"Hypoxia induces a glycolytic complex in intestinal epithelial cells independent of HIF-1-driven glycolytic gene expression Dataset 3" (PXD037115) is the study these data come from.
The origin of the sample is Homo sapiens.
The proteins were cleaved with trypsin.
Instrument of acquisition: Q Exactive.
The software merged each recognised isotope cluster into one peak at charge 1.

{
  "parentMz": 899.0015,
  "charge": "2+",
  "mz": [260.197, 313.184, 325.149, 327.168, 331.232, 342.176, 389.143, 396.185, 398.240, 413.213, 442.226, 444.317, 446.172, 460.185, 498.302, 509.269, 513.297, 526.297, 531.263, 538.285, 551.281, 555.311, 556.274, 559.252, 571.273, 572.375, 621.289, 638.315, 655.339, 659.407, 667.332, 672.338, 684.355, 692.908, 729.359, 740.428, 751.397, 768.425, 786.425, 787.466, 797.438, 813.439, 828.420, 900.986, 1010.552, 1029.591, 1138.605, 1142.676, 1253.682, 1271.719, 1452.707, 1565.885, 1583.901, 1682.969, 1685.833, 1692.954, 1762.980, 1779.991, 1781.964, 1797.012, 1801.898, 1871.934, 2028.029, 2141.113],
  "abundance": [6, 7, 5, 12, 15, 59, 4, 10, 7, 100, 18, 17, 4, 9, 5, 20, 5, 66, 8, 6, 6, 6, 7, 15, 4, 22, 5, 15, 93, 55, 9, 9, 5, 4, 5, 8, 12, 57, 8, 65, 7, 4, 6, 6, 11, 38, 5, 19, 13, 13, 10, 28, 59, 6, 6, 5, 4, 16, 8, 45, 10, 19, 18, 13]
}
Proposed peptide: NVQALEIELQSQLALK [very high, 99%]
Mods: none; Molecular formula: C79H137N21O26; Theoretical neutral mass: 1796.0044 Da; Precursor error: -8.9 ppm; Explained intensity: 76%
Marked peaks: 260.20 (y2), 313.18 (QAL internal), 325.15 (b3-NH3), 331.23 (y3), 342.18 (b3), 396.19 (b4-NH3), 413.21 (b4), 442.23 (QALE internal), 444.32 (y4), 498.30 (a5), 509.27 (b5-NH3), 526.30 (b5), 572.38 (y5), 638.32 (b6-NH3), 655.34 (b6), 659.41 (y6), 692.91 (y12 2+), 740.43 (a7), 751.40 (b7-NH3), 768.43 (b7), 787.47 (y7), 1010.55 (b9), 1029.59 (y9), 1138.61 (b10), 1142.68 (y10), 1271.72 (y11), 1565.89 (y14-H2O), 1583.90 (y14), 1682.97 (y15), 1797.01 (prec)